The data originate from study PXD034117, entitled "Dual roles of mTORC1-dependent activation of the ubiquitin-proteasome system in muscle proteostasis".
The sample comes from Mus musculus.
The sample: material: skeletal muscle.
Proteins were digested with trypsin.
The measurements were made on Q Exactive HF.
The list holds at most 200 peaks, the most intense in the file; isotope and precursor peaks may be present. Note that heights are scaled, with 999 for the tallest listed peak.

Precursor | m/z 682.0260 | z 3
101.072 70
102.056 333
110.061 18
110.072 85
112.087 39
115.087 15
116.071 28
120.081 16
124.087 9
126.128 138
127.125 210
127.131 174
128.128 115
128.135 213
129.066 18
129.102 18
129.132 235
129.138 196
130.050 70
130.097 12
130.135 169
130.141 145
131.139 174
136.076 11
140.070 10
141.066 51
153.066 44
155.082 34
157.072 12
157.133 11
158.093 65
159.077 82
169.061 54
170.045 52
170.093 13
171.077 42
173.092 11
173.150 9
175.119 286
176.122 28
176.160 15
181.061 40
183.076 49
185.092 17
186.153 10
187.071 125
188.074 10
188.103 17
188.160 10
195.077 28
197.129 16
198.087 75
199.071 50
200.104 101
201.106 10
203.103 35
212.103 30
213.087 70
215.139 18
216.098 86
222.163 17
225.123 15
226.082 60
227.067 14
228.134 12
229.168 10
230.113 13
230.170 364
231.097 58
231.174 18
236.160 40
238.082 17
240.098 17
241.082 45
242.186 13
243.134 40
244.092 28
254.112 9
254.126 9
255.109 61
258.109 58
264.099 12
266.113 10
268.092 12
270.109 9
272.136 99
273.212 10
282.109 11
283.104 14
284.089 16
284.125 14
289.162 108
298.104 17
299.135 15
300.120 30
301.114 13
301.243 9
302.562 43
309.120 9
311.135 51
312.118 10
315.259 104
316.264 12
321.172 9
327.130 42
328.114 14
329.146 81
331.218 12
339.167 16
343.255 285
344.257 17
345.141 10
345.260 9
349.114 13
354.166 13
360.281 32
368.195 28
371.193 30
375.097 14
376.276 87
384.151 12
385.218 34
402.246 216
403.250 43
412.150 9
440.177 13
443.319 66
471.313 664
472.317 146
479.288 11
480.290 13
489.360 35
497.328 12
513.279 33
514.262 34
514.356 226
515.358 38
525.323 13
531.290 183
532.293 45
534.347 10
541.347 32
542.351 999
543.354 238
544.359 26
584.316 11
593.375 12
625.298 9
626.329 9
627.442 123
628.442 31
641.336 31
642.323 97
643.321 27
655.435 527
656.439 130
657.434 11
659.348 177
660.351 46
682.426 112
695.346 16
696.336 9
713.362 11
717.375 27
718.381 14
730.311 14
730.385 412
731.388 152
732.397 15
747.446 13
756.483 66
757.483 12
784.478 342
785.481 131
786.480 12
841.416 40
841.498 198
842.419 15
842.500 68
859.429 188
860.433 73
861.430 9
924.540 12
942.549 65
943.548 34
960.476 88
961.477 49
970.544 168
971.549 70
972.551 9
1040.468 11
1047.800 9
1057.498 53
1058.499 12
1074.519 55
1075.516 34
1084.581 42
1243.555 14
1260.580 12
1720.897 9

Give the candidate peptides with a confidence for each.
[TMT6plex]-LQALEGENTEAQELNR
Confidence in the match: near certain

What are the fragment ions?
| m/z | ion |
|---|---|
| 101.072 | imm(Q) |
| 102.056 | imm(E) |
| 112.087 | imm(R-NH3) |
| 126.128 | tag reporter |
| 127.125 | tag reporter |
| 127.131 | tag reporter |
| 128.128 | tag reporter |
| 128.135 | tag reporter |
| 129.132 | tag reporter |
| 129.138 | tag reporter |
| 130.135 | tag reporter |
| 130.141 | tag reporter |
| 131.139 | tag reporter |
| 158.093 | y1-NH3 |
| 159.077 | int(EG-CO) |
| 169.061 | int(EG-H2O) |
| 175.119 | y1 |
| 176.122 | y1+i |
| 187.071 | int(EG) |
| 188.074 | int(EG)+i |
| 188.103 | int(NT-CO) |
| 198.087 | int(NT-H2O) |
| 200.104 | int(QA) |
| 201.106 | int(QA)+i |
| 203.103 | int(TE-CO) |
| 213.087 | int(TE-H2O) |
| 215.139 | int(LE-CO) |
| 216.098 | int(NT) |
| 225.123 | int(LE-H2O) |
| 226.082 | int(EN-H2O) |
| 228.134 | int(LN) |
| 230.113 | int(QE-CO) |
| 230.170 | cleaved tag |
| 231.097 | int(TE) |
| 231.174 | cleaved tag+i |
| 240.098 | int(QE-H2O) |
| 243.134 | int(LE) |
| 244.092 | int(EN) |
| 258.109 | int(QE) |
| 272.136 | y2-NH3 |
| 283.104 | int(GEN-H2O) |
| 289.162 | y2 |
| 301.114 | int(GEN) |
| 311.135 | int(EAQ-H2O) |
| 315.259 | a1 |
| 316.264 | a1+i |
| 321.172 | y5-H2O(2+) |
| 327.130 | int(ENT-H2O) |
| 329.146 | int(EAQ) |
| 343.255 | b1 |
| 344.257 | b1+i |
| 345.141 | int(ENT) |
| 371.193 | int(QEL) |
| 385.218 | y3-NH3 |
| 402.246 | y3 |
| 403.250 | y3+i |
| 443.319 | a2 |
| 471.313 | b2 |
| 472.317 | b2+i |
| 513.279 | y4-H2O |
| 514.262 | y4-NH3 |
| 514.356 | a3 |
| 515.358 | a3+i |
| 525.323 | b3-NH3 |
| 531.290 | y4 |
| 532.293 | y4+i |
| 542.351 | b3 |
| 543.354 | b3+i |
| 544.359 | b3+2i |
| 627.442 | a4 |
| 628.442 | a4+i |
| 641.336 | y5-H2O |
| 642.323 | y5-NH3 |
| 643.321 | y5-NH3+i |
| 655.435 | b4 |
| 656.439 | b4+i |
| 659.348 | y5 |
| 660.351 | y5+i |
| 713.362 | y6-NH3 |
| 730.385 | y6 |
| 731.388 | y6+i |
| 732.397 | y6+2i |
| 756.483 | a5 |
| 757.483 | a5+i |
| 784.478 | b5 |
| 785.481 | b5+i |
| 786.480 | b5+2i |
| 841.416 | y7-H2O |
| 841.498 | b6 |
| 842.419 | y7-H2O+i |
| 842.500 | b6+i |
| 859.429 | y7 |
| 860.433 | y7+i |
| 861.430 | y7+2i |
| 942.549 | a7 |
| 943.548 | a7+i |
| 960.476 | y8 |
| 961.477 | y8+i |
| 970.544 | b7 |
| 971.549 | b7+i |
| 972.551 | b7+2i |
| 1057.498 | y9-NH3 |
| 1058.499 | y9-NH3+i |
| 1074.519 | y9 |
| 1075.516 | y9+i |
| 1084.581 | b8 |
| 1243.555 | y11-NH3 |
| 1260.580 | y11 |